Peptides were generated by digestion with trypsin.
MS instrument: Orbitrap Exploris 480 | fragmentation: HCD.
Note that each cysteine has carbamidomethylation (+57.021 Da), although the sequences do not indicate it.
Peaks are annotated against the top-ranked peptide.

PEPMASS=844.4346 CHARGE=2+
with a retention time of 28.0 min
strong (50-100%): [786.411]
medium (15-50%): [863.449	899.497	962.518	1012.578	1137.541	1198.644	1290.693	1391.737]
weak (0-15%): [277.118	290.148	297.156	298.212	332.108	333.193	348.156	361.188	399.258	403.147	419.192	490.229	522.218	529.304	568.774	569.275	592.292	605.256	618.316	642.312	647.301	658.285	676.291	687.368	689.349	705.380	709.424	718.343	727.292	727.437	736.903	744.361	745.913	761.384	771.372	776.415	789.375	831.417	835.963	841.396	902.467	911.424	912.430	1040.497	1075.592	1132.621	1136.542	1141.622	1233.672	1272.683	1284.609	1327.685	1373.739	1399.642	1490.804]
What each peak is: -
Candidate peptides: unassigned
Precursor neutral mass: 1686.855 Da